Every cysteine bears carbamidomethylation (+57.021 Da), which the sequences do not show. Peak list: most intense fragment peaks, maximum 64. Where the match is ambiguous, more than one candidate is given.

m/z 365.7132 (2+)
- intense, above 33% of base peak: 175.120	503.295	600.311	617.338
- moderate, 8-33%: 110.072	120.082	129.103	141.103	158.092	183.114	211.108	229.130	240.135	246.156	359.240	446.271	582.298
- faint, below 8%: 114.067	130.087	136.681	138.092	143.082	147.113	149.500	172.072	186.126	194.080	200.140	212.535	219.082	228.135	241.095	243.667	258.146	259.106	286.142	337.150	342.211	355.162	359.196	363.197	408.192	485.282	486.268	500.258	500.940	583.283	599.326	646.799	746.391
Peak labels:
| m/z | ion |
|---|---|
| 158.092 | y1-NH3 |
| 172.072 | internal-NG |
| 175.120 | y1 |
| 200.140 | a2 |
| 211.108 | b2-NH3 |
| 228.135 | b2 |
| 229.130 | y2-NH3 |
| 240.135 | internal-GSL-H2O |
| 241.095 | internal-NGS-H2O |
| 246.156 | y2 |
| 258.146 | internal-GSL |
| 259.106 | internal-NGS |
| 342.211 | y3-NH3 |
| 355.162 | b4-NH3 |
| 359.240 | y3 |
| 446.271 | y4 |
| 485.282 | y5-H2O |
| 486.268 | y5-NH3 |
| 503.295 | y5 |
| 599.326 | y6-H2O |
| 600.311 | y6-NH3 |
| 617.338 | y6 |
Hits:
#1 INGSLAR: almost certain
Modifications: none; Formula: C30H55N11O10; Monoisotopic mass: 729.4133 Da; Error: -2.0 ppm; Intensity explained: 73%; Cleavages seen: 6 of 6; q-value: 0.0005; Measured neutral mass: 729.412 Da; Stretches of unproven order: none

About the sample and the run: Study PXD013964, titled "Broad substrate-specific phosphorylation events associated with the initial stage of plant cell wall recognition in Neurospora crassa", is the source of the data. The sample derives from Neurospora crassa. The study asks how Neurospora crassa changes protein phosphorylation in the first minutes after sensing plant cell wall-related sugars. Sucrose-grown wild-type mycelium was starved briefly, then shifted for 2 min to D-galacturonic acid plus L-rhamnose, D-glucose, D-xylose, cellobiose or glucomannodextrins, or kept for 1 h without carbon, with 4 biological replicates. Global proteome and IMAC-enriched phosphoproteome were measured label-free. Sample details: strain: FGSC 2489; genotype: wild type; medium: Vogel's salts, pre-grown on 2% sucrose; treatment: D-xylose; dose: 2 mM; time: 2 minute. The digesting enzyme was trypsin. Data were collected on Q Exactive.